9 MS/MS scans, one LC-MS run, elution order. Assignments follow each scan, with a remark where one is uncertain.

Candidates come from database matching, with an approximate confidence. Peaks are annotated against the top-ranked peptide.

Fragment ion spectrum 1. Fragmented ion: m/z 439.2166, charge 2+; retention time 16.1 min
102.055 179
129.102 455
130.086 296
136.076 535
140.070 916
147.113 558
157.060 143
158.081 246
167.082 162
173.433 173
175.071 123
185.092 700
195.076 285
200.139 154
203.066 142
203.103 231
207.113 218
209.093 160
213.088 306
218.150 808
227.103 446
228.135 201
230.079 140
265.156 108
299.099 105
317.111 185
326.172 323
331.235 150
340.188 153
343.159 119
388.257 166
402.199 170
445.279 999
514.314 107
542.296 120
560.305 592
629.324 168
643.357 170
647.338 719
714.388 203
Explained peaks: a(1) = 102.055 | y(1)-H2O = 129.102 | y(1)-NH3 = 130.086 | y(1) = 147.113 | int(SD-CO) = 175.071 | y(2)-H2O = 200.139 | int(SD) = 203.066 | a(2) = 203.103 | b(2)-H2O = 213.088 | y(2) = 218.150 | int(GGL) = 228.135 | int(DGG) = 230.079 | int(SDGG) = 317.111 | y(3) = 331.235 | int(DGGL) = 343.159 | y(4) = 388.257 | y(5) = 445.279 | y(6)-H2O = 542.296 | y(6) = 560.305 | y(7)-H2O = 629.324 | y(7) = 647.338
Sequence: ETSDGGLAK
Match probability: 99%
Modifications: none | Error: -0.3 ppm | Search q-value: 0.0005

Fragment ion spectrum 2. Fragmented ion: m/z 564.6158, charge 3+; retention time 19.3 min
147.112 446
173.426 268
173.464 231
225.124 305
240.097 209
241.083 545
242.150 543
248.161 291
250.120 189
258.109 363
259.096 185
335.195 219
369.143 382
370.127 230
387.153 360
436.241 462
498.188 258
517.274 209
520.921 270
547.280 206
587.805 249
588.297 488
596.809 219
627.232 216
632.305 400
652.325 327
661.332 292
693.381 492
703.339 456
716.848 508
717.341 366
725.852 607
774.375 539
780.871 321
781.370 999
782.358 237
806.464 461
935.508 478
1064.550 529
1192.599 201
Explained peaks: y(1) = 147.112 | b(2)-NH3 = 225.124 | int(QE-H2O) = 240.097 | b(2) = 242.150 | y(2) = 248.161 | int(QE) = 258.109 | y(3) = 335.195 | int(QEE-H2O) = 369.143 | int(QEE) = 387.153 | y(4) = 436.241 | y(5)-H2O = 547.280 | y(10)-H2O²⁺ = 587.805 | y(10)-NH3²⁺ = 588.297 | y(10)²⁺ = 596.809 | y(11)-H2O²⁺ = 652.325 | y(11)²⁺ = 661.332 | y(6) = 693.381 | y(12)-H2O²⁺ = 716.848 | y(12)-NH3²⁺ = 717.341 | y(12)²⁺ = 725.852 | y(13)-H2O²⁺ = 780.871 | y(13)-NH3²⁺ = 781.370 | y(7) = 806.464 | y(8) = 935.508 | y(9) = 1064.550 | y(10) = 1192.599
Sequence: LQEEQEELKETSTK
Match probability: 99%
Modifications: none | Error: -0.3 ppm | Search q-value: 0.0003

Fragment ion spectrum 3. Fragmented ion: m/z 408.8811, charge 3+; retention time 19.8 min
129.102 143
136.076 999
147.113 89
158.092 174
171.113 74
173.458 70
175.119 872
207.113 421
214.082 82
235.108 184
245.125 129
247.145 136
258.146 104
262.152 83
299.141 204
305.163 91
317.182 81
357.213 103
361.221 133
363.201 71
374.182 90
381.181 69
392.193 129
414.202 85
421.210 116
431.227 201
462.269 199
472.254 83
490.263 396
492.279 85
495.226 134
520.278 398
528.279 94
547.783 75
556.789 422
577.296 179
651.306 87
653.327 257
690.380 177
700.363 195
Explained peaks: y(1)-H2O = 129.102 | imm Y = 136.076 | y(1) = 147.113 | b(2) = 258.146 | y(3)-CH4SO = 317.182 | b(3) = 357.213 | y(3) = 381.181 | y(4)-CH4SO = 431.227 | a(4) = 492.279 | y(4) = 495.226 | b(4) = 520.278
Sequence: KEVYPLNSM[Oxidation]K
Match probability: 99%
Modifications: oxidation on M9 | Error: -0.4 ppm | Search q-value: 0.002

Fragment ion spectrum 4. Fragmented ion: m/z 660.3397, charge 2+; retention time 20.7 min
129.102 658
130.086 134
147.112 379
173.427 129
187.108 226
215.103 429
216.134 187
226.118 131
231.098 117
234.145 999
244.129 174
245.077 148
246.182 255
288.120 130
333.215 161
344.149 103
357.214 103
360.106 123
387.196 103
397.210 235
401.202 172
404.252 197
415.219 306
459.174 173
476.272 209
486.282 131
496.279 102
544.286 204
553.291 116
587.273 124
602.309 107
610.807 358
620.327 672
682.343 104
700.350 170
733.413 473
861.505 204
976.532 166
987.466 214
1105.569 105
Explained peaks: y(1)-H2O = 129.102 | y(1)-NH3 = 130.086 | y(1) = 147.112 | a(2) = 187.108 | b(2) = 215.103 | y(2)-H2O = 216.134 | y(2) = 234.145 | int(DK) = 244.129 | int(DE) = 245.077 | int(SEA) = 288.120 | y(3) = 333.215 | b(3) = 344.149 | int(DKI) = 357.214 | int(DED) = 360.106 | int(ISEA) = 401.202 | y(4) = 404.252 | b(4) = 459.174 | y(10)-H2O²⁺ = 544.286 | y(10)²⁺ = 553.291 | b(5) = 587.273 | y(6)-H2O = 602.309 | y(11)²⁺ = 610.807 | y(6) = 620.327 | b(6)-H2O = 682.343 | b(6) = 700.350 | y(7) = 733.413 | y(8) = 861.505 | y(9) = 976.532 | b(9) = 987.466 | y(10) = 1105.569
Sequence: VDEDKISEAVSK
Match probability: 99%
Modifications: none | Error: +2.4 ppm | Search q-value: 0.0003

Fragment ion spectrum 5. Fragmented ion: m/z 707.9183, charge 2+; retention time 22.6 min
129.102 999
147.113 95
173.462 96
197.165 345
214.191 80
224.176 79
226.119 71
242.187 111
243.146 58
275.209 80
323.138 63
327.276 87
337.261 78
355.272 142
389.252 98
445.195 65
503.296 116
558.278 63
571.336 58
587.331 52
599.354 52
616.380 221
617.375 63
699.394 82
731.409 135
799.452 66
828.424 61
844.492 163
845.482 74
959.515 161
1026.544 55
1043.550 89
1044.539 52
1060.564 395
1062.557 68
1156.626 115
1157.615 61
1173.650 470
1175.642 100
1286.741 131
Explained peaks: y(1)-H2O = 129.102 | y(1) = 147.113 | a(2) = 214.191 | b(2)-H2O = 224.176 | b(2) = 242.187 | int(NK) = 243.146 | y(2) = 275.209 | a(3) = 327.276 | b(3)-H2O = 337.261 | b(3) = 355.272 | y(3) = 389.252 | int(TDLD) = 445.195 | y(4) = 503.296 | y(10)²⁺ = 587.331 | y(5)-NH3 = 599.354 | y(5) = 616.380 | y(6) = 731.409 | b(7) = 799.452 | y(7) = 844.492 | y(8) = 959.515 | y(9)-NH3 = 1043.550 | y(9) = 1060.564 | y(10)-NH3 = 1156.626 | y(10) = 1173.650 | y(11) = 1286.741
Sequence: KIITDLDLNNKK
Match probability: 50%
Other possibilities: KLITDLDLNNKK (prob. 50%)
These differ only by I and L, which have the same mass.

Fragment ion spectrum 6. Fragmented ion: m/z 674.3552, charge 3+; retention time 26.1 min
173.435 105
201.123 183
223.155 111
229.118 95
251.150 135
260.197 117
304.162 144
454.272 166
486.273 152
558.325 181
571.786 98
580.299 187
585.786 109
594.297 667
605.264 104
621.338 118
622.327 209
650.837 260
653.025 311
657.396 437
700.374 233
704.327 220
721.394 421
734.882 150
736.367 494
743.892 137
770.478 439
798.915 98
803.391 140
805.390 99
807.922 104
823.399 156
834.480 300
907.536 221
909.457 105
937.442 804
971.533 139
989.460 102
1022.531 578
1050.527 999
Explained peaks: int(SL) = 201.123 | int(LH-CO) = 223.155 | int(LD) = 229.118 | int(LH) = 251.150 | y(2) = 260.197 | y(8)-CH4SO²⁺ = 454.272 | y(8)²⁺ = 486.273 | y(5)-CH4SO = 558.325 | b(10)-NH3²⁺ = 585.786 | b(10)²⁺ = 594.297 | b(5) = 621.338 | y(5) = 622.327 | b(11)²⁺ = 650.837 | precursor-CH4SO³⁺ = 653.025 | y(6)-CH4SO = 657.396 | b(12)²⁺ = 700.374 | y(6) = 721.394 | b(13)-H2O²⁺ = 734.882 | b(6) = 736.367 | b(13)²⁺ = 743.892 | y(7)-CH4SO = 770.478 | b(14)-H2O²⁺ = 798.915 | b(7)-H2O = 805.390 | b(14)²⁺ = 807.922 | b(7) = 823.399 | y(7) = 834.480 | y(8)-CH4SO = 907.536 | b(8) = 937.442 | y(8) = 971.533 | a(9) = 1022.531 | b(9) = 1050.527
Sequence: RYTSLDSNLHIVSQM[Oxidation]LK
Match probability: 99%
Modifications: oxidation on M15 | Error: +1.3 ppm | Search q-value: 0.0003

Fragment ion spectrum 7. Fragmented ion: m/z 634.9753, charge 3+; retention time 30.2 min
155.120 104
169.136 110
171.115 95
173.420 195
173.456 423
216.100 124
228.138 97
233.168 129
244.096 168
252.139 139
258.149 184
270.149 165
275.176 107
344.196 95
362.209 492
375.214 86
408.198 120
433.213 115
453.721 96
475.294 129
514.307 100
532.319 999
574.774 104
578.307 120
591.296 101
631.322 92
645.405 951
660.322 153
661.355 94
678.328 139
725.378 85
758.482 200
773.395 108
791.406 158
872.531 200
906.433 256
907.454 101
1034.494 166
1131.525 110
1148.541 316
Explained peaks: a(2) = 233.168 | y(4) = 408.198 | y(6) = 578.307 | y(7) = 725.378
Sequence: FIGVNSGIM[Oxidation]DQFAVGM[Oxidation]GK
Match probability: 60%
Other possibilities: another sequence or form (prob. 40%)

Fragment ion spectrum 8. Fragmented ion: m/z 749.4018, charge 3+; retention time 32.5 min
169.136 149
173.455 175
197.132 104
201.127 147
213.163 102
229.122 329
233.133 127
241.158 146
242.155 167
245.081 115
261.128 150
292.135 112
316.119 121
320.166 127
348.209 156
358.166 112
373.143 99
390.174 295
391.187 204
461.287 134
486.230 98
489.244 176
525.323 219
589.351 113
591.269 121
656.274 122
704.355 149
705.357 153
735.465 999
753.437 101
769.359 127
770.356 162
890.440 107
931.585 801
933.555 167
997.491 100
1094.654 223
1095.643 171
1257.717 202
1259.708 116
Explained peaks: int(PV-CO) = 169.136 | int(PV) = 197.132 | a(2) = 201.127 | b(2) = 229.122 | int(YP-CO) = 233.133 | int(LQ) = 242.155 | int(DE) = 245.081 | int(YP) = 261.128 | int(AYG) = 292.135 | int(DEA) = 316.119 | int(YGV) = 320.166 | int(PLH) = 348.209 | b(3) = 358.166 | int(DEAG) = 373.143 | b(5) = 486.230 | y(4) = 525.323 | y(6) = 735.465 | b(9) = 890.440 | y(8) = 931.585 | y(9) = 1094.654 | y(10) = 1257.717
Sequence: LDEAGIAYGVYYPVPLHLQK
Match probability: 90%
Modifications: none | Error: +2.3 ppm | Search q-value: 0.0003

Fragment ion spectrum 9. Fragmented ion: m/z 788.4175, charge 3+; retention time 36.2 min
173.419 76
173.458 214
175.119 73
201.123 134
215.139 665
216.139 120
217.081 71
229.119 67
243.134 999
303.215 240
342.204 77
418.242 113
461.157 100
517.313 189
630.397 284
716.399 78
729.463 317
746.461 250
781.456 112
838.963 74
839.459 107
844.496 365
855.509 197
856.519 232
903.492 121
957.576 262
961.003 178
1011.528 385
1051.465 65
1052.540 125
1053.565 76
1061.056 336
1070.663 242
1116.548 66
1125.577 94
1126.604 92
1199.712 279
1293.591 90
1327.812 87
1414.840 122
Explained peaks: int(VT) = 201.123 | a(2) = 215.139 | int(TD) = 217.081 | int(EV) = 229.119 | b(2) = 243.134 | y(2) = 303.215 | b(3) = 342.204 | y(3) = 418.242 | int(TDED) = 461.157 | y(4) = 517.313 | y(5) = 630.397 | y(6) = 729.463 | y(13)²⁺ = 781.456 | y(14)²⁺ = 838.963 | y(14)²⁺ isotope = 839.459 | y(7) = 844.496 | y(15)²⁺ = 903.492 | y(8) = 957.576 | y(16)²⁺ = 961.003 | y(17)²⁺ = 1011.528 | y(18)-NH3²⁺ = 1052.540 | y(18)²⁺ = 1061.056 | y(9) = 1070.663 | y(19)²⁺ = 1125.577 | y(10) = 1199.712 | b(11) = 1293.591 | y(11) = 1327.812 | y(12) = 1414.840
Sequence: IEVTDEDFSKELLDVLVDRK
Match probability: 99%
Modifications: none | Error: +1.6 ppm | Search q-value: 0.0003

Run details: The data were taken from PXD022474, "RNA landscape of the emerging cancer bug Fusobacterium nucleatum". The biological source of the sample is Fusobacterium nucleatum subsp. nucleatum ATCC 23726. Experimental condition: strain: ATCC 23726. Proteins were cut into peptides with trypsin. The peptide ions were fragmented by HCD; the mass spectrometer was Orbitrap Fusion.